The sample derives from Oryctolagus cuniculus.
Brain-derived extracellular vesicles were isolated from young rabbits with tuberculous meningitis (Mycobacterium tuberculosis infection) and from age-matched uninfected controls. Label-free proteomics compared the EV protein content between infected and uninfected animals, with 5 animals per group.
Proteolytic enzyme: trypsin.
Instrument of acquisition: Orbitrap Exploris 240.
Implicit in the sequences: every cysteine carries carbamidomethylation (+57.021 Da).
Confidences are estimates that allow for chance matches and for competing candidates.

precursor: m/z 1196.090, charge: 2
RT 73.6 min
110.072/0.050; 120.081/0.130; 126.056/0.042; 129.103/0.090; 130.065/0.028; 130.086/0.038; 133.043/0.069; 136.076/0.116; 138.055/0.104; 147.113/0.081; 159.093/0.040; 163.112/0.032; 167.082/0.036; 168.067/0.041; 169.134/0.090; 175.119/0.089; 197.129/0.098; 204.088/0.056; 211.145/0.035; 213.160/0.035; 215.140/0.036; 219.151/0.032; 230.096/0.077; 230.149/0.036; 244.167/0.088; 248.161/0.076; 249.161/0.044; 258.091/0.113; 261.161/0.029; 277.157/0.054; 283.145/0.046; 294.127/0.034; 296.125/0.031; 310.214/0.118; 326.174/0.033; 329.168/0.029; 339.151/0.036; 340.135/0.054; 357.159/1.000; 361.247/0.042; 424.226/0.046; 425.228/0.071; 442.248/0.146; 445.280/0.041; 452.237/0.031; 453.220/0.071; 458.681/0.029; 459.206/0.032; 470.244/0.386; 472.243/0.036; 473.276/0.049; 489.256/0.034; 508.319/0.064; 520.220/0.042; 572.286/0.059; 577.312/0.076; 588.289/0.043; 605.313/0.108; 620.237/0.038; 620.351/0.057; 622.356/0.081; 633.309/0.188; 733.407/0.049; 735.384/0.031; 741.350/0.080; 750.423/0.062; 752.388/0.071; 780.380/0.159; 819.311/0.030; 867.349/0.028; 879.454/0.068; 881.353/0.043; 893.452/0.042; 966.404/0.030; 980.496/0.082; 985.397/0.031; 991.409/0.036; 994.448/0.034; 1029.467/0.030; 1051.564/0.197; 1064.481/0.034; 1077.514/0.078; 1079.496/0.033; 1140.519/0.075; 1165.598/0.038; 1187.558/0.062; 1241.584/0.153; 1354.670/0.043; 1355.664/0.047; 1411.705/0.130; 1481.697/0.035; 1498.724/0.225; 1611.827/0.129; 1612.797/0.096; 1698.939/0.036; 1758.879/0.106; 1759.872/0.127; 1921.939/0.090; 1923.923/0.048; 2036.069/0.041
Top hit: CPVLYFLSGLTCTEQNFITK
Confidence: high, 99%
Modifications: only the fixed ones
Calculated monoisotopic mass: 2390.1650 Da
Backbone bonds with an ion: 16 of 19
Measured neutral mass: 2390.165 Da
Residues whose order the peaks leave open: C1-P2, T11-T13
Fragment ions:
- b3, 357.159
- b4, 470.244
- y13, 1498.724
- b5, 633.309
- b6, 780.380
- y10, 1241.584
- a4, 442.248
- y12, 1411.705
- imm. F, 120.081
- y14, 1611.827
- y15 isotope, 1759.872
- int. PVL, 310.214
- imm. Y, 136.076
- b2, 258.091
- a5, 605.313
- y15, 1758.879
- int. PV, 197.129
- int. PV-CO, 169.134
- y16, 1921.939
- y1-H2O, 129.103
- b8, 980.496
- y1, 147.113
- y5, 622.356
- y13-NH3 2+, 741.350
- a2, 230.096
- y2, 248.161
- a1, 133.043
- y7, 879.454
- y4, 508.319
- y6, 750.423
- int. LY, 277.157
- int. PVLY, 473.276
- y11 isotope, 1355.664
- int. LYF, 424.226
- int. LY-CO, 249.161
- y11, 1354.670
- b7, 893.452
- y3, 361.247
- y1-NH3, 130.086
- b3-H2O, 339.151
- y2-H2O, 230.149
- int. LT, 215.140
- int. VL, 213.160
- y13-NH3, 1481.697
- b4-H2O, 452.237
- a3, 329.168
- int. FL, 261.161